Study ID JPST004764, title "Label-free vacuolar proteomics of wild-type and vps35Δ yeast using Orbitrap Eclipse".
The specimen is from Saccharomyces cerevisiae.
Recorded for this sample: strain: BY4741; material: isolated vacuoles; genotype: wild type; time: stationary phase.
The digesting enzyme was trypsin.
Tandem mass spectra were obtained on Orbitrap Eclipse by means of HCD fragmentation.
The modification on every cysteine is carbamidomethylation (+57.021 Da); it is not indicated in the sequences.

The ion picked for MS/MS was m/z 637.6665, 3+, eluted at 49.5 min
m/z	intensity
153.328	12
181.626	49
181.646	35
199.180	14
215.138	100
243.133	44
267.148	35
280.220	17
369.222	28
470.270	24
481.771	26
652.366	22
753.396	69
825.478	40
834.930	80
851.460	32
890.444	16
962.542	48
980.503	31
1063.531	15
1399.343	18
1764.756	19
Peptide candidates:
1. LEYSDLEVHELITPPR (0.90)
Formula: C86H135N21O28
Theoretical neutral mass: 1909.9785 Da
Precursor error: -0.5 ppm
Share of listed intensity explained: 64%
Bond coverage: 7 of 15
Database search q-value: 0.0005
Protein: 1-phosphatidylinositol 3-phosphate 5-kinase FAB1 (FAB1, P34756)
Protein positions: 1352-1367
Protein's organism: Saccharomyces cerevisiae
Neutral mass: 1909.978 Da
Labelled peaks: a_2+ at 215.138, b_2+ at 243.133, y_3+ at 369.222, y_4+ at 470.270, y_8++ at 481.771, y_11++ at 652.366, y_13++ at 753.396, y_7+ at 825.478, y_14++ at 834.930, y_15-H2O++ at 890.444, y_8+ at 962.542